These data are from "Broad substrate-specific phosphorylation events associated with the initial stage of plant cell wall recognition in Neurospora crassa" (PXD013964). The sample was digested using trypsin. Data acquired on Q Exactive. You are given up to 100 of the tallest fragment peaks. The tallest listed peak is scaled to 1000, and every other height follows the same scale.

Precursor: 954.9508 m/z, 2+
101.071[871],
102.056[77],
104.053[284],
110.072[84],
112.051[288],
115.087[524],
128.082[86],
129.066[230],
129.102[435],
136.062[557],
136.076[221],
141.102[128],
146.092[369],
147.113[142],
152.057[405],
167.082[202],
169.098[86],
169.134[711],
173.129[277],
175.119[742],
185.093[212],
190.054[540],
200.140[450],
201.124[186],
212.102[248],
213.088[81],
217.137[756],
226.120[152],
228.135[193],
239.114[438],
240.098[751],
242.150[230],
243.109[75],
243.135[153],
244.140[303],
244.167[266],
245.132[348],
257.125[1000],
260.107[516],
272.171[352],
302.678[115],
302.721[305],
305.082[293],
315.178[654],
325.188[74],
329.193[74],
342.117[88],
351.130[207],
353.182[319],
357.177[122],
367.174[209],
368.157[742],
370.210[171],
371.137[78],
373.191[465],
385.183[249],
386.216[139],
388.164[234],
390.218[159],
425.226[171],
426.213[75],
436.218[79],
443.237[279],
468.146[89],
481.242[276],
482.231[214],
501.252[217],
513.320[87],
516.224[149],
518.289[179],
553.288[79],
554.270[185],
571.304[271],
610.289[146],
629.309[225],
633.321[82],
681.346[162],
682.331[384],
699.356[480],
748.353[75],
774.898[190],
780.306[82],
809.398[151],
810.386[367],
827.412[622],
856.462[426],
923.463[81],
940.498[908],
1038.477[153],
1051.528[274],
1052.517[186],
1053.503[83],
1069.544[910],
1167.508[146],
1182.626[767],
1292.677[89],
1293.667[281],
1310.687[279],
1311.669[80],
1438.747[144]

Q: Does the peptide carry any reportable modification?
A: Yes. To be listed: phosphorylation on S14.

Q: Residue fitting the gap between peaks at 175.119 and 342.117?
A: The match is serine (S) with phosphorylation: gap 166.998, residue mass 166.998.

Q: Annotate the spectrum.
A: y1 at 175.119, y2 at 342.117, y8 at 1038.477, y9 at 1167.508, b2 at 245.132, b3 at 373.191, b4 at 501.252, b5 at 629.309, y2-H3PO4 at 244.140, y3-H3PO4 at 315.178, y4-H3PO4 at 443.237, y6-H3PO4 at 699.356, y6-NH3 at 780.306, y7-H3PO4 at 827.412, y8-H3PO4 at 940.498, y9-H3PO4 at 1069.544, y10-H3PO4 at 1182.626, y11-H3PO4 at 1310.687, y12-H3PO4 at 1438.747, a2 at 217.137, int QQL at 370.210, int QQQ at 385.183, int MQQ at 388.164, int MQQQ at 516.224, Imm-Q at 101.071, Imm-E at 102.056, Imm-M at 104.053

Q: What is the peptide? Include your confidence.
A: IMQQQLELQQQQAS(+79.97)R (confident)

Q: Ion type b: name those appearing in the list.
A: b2, b3, b4 and b5.

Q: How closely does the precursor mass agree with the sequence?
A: The calculated m/z is 954.9535, so the error is -2.8 ppm.